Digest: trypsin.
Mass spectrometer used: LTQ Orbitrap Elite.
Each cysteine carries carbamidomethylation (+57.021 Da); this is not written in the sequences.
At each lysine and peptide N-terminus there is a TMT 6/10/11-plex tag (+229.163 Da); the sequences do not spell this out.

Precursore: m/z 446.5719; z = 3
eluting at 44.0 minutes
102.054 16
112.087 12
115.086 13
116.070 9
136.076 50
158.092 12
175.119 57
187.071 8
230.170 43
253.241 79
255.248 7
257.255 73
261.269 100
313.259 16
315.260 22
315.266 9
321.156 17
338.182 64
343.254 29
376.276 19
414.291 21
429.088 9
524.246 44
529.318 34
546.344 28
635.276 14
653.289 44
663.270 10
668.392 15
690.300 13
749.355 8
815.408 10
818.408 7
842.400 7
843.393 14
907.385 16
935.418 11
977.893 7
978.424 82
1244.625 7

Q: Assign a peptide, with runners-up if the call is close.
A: IADREGEYR (prob. 99%)

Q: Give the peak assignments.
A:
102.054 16 imm. E
112.087 12 imm. R-NH3
115.086 13 ?
116.070 9 ?
136.076 50 imm. Y
158.092 12 y1-NH3
175.119 57 y1
187.071 8 internal AD
230.170 43 cleaved tag
253.241 79 ?
255.248 7 ?
257.255 73 ?
261.269 100 ?
313.259 16 ?
315.260 22 a1
315.266 9 ?
321.156 17 y2-NH3
338.182 64 y2
343.254 29 b1
376.276 19 ?
414.291 21 b2
429.088 9 ?
524.246 44 y4
529.318 34 b3
546.344 28 ?
635.276 14 y5-H2O
653.289 44 y5
663.270 10 ?
668.392 15 b4-NH3
690.300 13 ?
749.355 8 ?
815.408 10 ?
818.408 7 ?
842.400 7 ?
843.393 14 ?
907.385 16 y7-NH3
935.418 11 ?
977.893 7 ?
978.424 82 y8-NH3
1244.625 7 ?

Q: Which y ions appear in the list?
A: y1, y2, y4 and y5.

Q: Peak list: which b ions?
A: b1, b2 and b3.

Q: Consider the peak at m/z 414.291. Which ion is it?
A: Ion: b2. m/z: 414.291. Corresponds to the first 2 residues (IA), charge 1+.

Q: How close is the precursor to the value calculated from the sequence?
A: Error in ppm: 0.0 (calculated m/z 446.5719).